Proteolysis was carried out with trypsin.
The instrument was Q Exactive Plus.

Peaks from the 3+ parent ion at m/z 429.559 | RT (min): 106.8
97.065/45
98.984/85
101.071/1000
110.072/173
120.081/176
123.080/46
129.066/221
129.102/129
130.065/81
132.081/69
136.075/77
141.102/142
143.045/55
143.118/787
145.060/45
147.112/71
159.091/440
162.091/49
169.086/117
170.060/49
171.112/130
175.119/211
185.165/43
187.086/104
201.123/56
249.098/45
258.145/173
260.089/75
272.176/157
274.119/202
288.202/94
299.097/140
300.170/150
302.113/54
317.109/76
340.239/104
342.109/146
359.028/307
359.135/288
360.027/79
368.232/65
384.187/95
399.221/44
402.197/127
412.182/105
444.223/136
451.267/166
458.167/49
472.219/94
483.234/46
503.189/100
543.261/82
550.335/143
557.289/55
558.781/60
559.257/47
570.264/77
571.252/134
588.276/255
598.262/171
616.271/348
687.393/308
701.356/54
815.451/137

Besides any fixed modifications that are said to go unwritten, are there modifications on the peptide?
No, none to report.

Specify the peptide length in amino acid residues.
10 residues.

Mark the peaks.
101.071 [immonium Q] | 110.072 [immonium H] | 136.075 [immonium Y] | 143.118 [a_2] | 159.091 [immonium W] | 171.112 [b_2] | 175.119 [y_1] | 258.145 [a_3] | 288.202 [y_2] | 444.223 [a_4] | 451.267 [y_3] | 472.219 [b_4] | 550.335 [y_4] | 558.781 [y_8++] | 687.393 [y_5] | 815.451 [y_6]

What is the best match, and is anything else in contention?
GIDWQHVYLR
Certainty: 99%

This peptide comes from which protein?
G protein-coupled receptor kinase 3 (Grk3, Q3UYH7), residues 455 to 464.

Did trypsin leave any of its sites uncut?
The peptide contains none.